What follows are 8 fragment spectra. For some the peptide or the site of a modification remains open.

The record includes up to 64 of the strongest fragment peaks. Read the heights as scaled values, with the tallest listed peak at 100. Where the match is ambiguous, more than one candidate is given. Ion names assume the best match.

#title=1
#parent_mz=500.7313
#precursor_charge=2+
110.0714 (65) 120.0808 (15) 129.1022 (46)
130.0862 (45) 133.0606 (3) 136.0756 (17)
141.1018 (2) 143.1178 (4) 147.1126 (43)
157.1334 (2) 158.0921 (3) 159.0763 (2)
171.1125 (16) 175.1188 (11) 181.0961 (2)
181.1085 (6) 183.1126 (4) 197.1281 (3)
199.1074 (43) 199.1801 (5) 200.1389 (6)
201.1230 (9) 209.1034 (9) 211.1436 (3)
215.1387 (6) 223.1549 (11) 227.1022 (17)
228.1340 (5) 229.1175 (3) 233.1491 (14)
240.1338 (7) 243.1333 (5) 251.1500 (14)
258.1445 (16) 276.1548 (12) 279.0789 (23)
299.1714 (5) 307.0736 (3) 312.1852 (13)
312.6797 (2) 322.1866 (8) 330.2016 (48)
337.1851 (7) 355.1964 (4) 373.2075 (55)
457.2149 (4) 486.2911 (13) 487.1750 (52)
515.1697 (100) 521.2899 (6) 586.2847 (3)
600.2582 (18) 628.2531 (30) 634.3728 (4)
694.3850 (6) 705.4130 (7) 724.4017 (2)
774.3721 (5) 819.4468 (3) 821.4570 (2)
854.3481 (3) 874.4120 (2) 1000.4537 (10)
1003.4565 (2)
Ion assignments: 110.0714 imm. H | 129.1022 y1-H2O+ | 130.0862 y1-NH3+ | 136.0756 imm. Y | 147.1126 y1+ | 181.1085 int(AH-CO) | 199.1074 int(PE-CO) | 209.1034 int(AH) | 211.1436 int(IP) | 223.1549 int(HI-CO) | 227.1022 int(PE) | 251.1500 int(HI) | 258.1445 y2-H2O+ | 276.1548 y2+ | 279.0789 a2+ | 307.0736 b2+ | 322.1866 int(AHI) | 355.1964 y3-H2O+ | 373.2075 y3+ | 486.2911 y4+ | 487.1750 a4+ | 515.1697 b4+ | 600.2582 a5+ | 628.2531 b5+ | 694.3850 y6+ | 854.3481 b7+ | 1000.4537 parent+
Proposed sequence: C[Pyro-carbamidomethyl]YAHIPEK
Confidence: 75%

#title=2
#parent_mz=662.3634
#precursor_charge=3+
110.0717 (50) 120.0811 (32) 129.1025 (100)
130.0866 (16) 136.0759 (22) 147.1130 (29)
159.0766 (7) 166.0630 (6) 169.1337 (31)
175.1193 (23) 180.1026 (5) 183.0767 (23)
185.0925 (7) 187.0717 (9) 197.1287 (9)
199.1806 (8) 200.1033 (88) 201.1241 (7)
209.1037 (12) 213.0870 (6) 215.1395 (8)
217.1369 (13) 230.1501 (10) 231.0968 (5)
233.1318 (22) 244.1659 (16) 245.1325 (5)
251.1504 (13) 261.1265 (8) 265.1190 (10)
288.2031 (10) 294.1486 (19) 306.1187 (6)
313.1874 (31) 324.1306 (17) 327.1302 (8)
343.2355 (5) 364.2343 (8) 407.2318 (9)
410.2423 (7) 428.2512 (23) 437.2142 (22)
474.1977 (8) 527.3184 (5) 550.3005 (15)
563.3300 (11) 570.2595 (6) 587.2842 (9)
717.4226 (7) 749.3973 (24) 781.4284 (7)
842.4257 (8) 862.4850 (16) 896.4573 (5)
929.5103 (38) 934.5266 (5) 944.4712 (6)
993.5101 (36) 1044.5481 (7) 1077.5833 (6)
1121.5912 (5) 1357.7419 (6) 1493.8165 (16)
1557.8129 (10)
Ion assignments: 110.0717 imm. H | 120.0811 imm. F | 129.1025 y1-H2O+ | 130.0866 y1-NH3+ | 147.1130 y1+ | 159.0766 int(AD-CO) | 183.0767 b2-NH3+ | 185.0925 int(PD-CO) | 187.0717 int(AD) | 200.1033 b2+ | 209.1037 int(HA) | 213.0870 int(PD) | 230.1501 y2-CH4SO+ | 233.1318 int(LM[Oxidation]-CO) | 251.1504 int(IH) | 261.1265 int(LM[Oxidation]) | 294.1486 y2+ | 313.1874 b3+ | 324.1306 int(HAD) | 327.1302 int(PDN) | 343.2355 y3-CH4SO+ | 364.2343 int(IIH) | 407.2318 y3+ | 428.2512 int(ADIK) | 437.2142 int(IHAD) | 474.1977 int(PDNF) | 563.3300 b5+ | 587.2842 int(PDNFL) | 749.3973 b7+ | 781.4284 y6+ | 862.4850 b8+ | 896.4573 y7+ | 929.5103 y8-CH4SO+ | 993.5101 y8+ | 1493.8165 y13-CH4SO+ | 1557.8129 y13+
Proposed sequence: AQIIHADIKPDNFLLM[Oxidation]K as its M+2 isotope
Confidence: 99%
Modified residues: oxidation on M16
Backbone bonds with an ion: 12 of 16
Order not shown by the fragments: A1-Q2, A6-D7, N12-L14

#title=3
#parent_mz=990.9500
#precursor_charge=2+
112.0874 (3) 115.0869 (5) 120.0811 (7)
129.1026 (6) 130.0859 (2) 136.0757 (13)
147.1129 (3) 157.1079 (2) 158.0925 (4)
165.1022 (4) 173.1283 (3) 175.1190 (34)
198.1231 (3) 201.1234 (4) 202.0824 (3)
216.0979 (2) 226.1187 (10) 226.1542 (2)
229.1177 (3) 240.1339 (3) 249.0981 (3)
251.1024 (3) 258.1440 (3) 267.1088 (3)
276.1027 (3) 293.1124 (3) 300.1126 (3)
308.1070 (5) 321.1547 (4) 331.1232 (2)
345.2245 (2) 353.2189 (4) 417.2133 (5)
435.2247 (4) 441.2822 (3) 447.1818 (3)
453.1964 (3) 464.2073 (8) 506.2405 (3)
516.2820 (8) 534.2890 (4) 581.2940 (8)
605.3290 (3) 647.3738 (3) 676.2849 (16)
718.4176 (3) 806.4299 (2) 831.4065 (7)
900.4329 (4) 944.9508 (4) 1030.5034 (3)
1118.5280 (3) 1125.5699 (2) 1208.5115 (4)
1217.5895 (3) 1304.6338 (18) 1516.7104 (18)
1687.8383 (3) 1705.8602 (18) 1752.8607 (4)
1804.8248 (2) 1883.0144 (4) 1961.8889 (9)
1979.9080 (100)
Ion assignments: 112.0874 imm. R-NH3 | 120.0811 imm. F | 136.0757 imm. Y | 157.1079 y1-H2O+ | 158.0925 y1-NH3+ | 175.1190 y1+ | 308.1070 b2+ | 321.1547 y2-NH3+ | 435.2247 int(LYSA) | 447.1818 b3-NH3+ | 464.2073 b3+ | 676.2849 b5+ | 1118.5280 y9+ | 1208.5115 b10+ | 1217.5895 y10+ | 1304.6338 y11+ | 1516.7104 y13+ | 1979.9080 parent+
Proposed sequence: FC[Carbamidomethyl]RPDSVSMQLYSAYR as its M+1 isotope
Confidence: 85%
Modified residues: carbamidomethylation on C2
Backbone bonds with an ion: 7 of 15
Order not shown by the fragments: F1-C2, P4-D5, S8-Q10, L11-Y15

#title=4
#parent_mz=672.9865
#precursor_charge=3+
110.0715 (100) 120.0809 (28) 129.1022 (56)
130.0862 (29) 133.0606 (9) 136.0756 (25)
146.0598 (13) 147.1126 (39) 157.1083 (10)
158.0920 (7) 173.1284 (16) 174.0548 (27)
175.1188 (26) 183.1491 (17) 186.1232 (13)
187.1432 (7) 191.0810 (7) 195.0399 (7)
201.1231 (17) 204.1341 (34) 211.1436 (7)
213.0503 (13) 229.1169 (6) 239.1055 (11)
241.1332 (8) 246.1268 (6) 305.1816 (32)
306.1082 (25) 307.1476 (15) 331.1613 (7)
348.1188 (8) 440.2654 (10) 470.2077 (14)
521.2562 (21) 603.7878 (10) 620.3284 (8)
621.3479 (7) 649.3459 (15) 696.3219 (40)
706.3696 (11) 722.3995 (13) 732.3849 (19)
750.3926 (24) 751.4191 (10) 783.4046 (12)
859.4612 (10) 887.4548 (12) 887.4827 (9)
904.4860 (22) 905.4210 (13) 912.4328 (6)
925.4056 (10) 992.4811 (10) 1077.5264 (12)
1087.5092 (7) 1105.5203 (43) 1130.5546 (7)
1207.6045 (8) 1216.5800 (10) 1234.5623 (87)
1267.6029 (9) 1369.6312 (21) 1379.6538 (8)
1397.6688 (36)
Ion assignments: 110.0715 imm. H | 120.0809 imm. F | 129.1022 y1-H2O+ | 130.0862 y1-NH3+ | 136.0756 imm. Y | 147.1126 y1+ | 186.1232 y2-H2O+ | 204.1341 y2+ | 305.1816 y3+ | 348.1188 int(W[Dioxidation]E) | 521.2562 y5+ | 620.3284 y6+ | 621.3479 a5+ | 649.3459 b5+ | 722.3995 a6+ | 732.3849 b6-H2O+ | 750.3926 b6+ | 859.4612 a7+ | 887.4548 b7+ | 912.4328 y8+ | 1077.5264 a8+ | 1087.5092 b8-H2O+ | 1105.5203 b8+ | 1234.5623 b9+
Proposed sequence: RPFTFTHW[Dioxidation]EYVSETGK
Confidence: 90%
Modified residues: dioxidation on W8
Error: -0.0 ppm
Backbone bonds with an ion: 10 of 15
Order not shown by the fragments: R1-F5, S12-E13

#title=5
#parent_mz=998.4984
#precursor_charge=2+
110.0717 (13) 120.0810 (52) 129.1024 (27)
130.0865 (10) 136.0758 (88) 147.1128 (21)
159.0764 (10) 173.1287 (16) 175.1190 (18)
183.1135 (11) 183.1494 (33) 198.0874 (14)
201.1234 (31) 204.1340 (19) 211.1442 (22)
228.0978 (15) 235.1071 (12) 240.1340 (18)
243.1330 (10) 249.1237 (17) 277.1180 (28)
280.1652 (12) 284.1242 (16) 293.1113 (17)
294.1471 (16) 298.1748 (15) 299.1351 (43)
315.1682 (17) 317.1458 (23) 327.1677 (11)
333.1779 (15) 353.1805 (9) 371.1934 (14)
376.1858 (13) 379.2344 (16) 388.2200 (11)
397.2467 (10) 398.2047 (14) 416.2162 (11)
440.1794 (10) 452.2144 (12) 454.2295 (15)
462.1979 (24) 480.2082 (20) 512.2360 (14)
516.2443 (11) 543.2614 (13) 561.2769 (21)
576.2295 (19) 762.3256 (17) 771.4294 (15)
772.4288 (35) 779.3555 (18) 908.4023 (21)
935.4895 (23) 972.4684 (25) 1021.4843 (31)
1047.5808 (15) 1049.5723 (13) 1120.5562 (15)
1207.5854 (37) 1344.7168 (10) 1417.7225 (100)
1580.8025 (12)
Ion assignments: 129.1024 y1-H2O+ | 130.0865 y1-NH3+ | 136.0758 imm. Y | 147.1128 y1+ | 159.0764 int(TG) | 173.1287 a2+ | 183.1135 b2-H2O+ | 183.1494 int(PI-CO) | 201.1234 b2+ | 204.1340 y2+ | 211.1442 int(PI) | 235.1071 int(AY) | 240.1340 b3-H2O+ | 243.1330 int(LE) | 280.1652 int(PIS-H2O) | 298.1748 int(PIS) | 315.1682 y3-H2O+ | 317.1458 int(TGSA) | 327.1677 b4-H2O+ | 333.1779 y3+ | 388.2200 a5+ | 397.2467 int(PISV) | 398.2047 b5-H2O+ | 416.2162 b5+ | 576.2295 int(LEW[Dioxidation]D) | 762.3256 y6-NH3+ | 779.3555 y6+ | 908.4023 y7+ | 1021.4843 y8+ | 1120.5562 y9+ | 1207.5854 y10+ | 1417.7225 y12+ | 1580.8025 y13+
Proposed sequence: VTGSAYPISVLEW[Dioxidation]DIEGK
Confidence: 85%
Modified residues: dioxidation on W13
Error: -0.7 ppm
Backbone bonds with an ion: 11 of 17
Order not shown by the fragments: V1-T2, G3-A5, P7-I8, W13-I15

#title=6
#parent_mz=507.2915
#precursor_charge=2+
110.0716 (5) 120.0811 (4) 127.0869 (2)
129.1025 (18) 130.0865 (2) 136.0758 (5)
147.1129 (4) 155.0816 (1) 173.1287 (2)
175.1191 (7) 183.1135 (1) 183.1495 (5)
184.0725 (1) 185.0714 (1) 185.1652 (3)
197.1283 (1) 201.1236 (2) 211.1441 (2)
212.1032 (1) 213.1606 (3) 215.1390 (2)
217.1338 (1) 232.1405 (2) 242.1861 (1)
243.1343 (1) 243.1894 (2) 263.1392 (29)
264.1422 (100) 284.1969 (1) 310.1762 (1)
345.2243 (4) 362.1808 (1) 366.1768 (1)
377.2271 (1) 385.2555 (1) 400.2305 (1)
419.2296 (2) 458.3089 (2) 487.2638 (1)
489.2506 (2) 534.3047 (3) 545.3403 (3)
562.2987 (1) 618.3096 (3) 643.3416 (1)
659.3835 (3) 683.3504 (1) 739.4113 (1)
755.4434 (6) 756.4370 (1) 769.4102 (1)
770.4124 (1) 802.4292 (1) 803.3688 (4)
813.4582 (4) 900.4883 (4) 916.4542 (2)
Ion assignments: 173.1287 a2+ | 175.1191 y1+ | 183.1135 b2-H2O+ | 201.1236 b2+ | 232.1405 y2+ | 345.2243 y3+ | 458.3089 y4+ | 545.3403 y5+ | 659.3835 y6+ | 739.4113 y7-NH3+ | 756.4370 y7+ | 813.4582 y8+ | 900.4883 y9+
Proposed sequence: LSGPNSIIGR
Confidence: 90%
Modified residues: none
Error: +1.9 ppm
Backbone bonds with an ion: 9 of 9
Termini: one end was not made by the enzyme
Order not shown by the fragments: none

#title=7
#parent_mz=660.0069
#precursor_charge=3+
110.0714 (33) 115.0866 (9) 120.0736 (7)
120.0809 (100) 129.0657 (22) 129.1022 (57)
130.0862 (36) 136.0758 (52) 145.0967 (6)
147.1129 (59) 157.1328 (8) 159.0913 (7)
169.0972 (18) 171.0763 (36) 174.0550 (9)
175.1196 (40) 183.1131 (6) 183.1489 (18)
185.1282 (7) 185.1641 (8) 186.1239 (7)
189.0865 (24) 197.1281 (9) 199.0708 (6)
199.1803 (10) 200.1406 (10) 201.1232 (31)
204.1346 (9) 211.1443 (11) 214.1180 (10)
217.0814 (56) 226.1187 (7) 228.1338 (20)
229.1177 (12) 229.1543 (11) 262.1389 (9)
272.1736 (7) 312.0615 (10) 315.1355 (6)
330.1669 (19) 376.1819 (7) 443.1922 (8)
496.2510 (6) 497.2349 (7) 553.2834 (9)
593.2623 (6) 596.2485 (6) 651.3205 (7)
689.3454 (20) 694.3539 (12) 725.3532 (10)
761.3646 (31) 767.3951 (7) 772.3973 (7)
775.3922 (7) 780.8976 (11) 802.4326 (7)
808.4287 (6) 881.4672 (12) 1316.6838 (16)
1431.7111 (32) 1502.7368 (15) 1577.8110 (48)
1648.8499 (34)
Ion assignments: 129.1022 y1-H2O+ | 130.0862 y1-NH3+ | 147.1129 y1+ | 189.0865 a2+ | 199.0708 b2-H2O+ | 217.0814 b2+ | 262.1389 y2+ | 330.1669 b3+ | 376.1819 y3+ | 689.3454 y6+ | 780.8976 y14-NH3++ | 802.4326 y7+ | 881.4672 y16++ | 1577.8110 y14+ | 1648.8499 y15+
Proposed sequence: TDIAPLITEALIAEINDK with a calcium ion in place of two protons (+37.947 Da); the site is not settled
Confidence: 40%

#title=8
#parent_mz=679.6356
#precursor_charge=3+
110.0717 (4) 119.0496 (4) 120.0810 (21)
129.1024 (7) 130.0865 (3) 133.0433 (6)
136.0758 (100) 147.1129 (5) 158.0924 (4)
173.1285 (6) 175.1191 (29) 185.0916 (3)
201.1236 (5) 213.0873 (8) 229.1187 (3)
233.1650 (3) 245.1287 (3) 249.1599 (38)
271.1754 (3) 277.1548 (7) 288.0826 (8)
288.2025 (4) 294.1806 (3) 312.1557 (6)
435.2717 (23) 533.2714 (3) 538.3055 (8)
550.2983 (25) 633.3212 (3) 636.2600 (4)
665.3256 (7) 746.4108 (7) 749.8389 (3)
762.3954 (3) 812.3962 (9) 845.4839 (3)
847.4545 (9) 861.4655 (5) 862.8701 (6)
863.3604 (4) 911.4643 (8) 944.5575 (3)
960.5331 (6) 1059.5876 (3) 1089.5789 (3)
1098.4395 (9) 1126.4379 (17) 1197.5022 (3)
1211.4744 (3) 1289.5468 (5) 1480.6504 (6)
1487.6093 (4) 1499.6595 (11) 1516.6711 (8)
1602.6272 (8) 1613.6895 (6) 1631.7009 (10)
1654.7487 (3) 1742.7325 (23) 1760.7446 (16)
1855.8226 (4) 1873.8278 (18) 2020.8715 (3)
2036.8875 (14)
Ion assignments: 120.0810 imm. F | 136.0758 imm. Y | 158.0924 y1-NH3+ | 175.1191 y1+ | 249.1599 a2+ | 271.1754 y2-NH3+ | 277.1548 b2+ | 288.2025 y2+ | 435.2717 y3+ | 533.2714 y4-NH3+ | 550.2983 y4+ | 665.3256 y5+ | 749.8389 y13-H2O++ | 812.3962 y6+ | 911.4643 y7+ | 1098.4395 a10+ | 1126.4379 b10+ | 1289.5468 y11+ | 1487.6093 b13+ | 1499.6595 y13-NH3+ | 1516.6711 y13+ | 1602.6272 b14+ | 1613.6895 y14-H2O+ | 1631.7009 y14+ | 1742.7325 y15-H2O+ | 1760.7446 y15+ | 1855.8226 y16-H2O+ | 1873.8278 y16+ | 2036.8875 parent+
Proposed sequence: YLEDQVGGPEVFDDFLR plus a calcium ion in place of two protons (+37.947 Da), site not determined
Confidence: 90%

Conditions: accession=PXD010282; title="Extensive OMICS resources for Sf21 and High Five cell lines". The study covers Spodoptera frugiperda and Trichoplusia ni. The proteins had been digested by trypsin. Processing: isotope clusters collapsed and converted to charge 1; other peaks left as measured.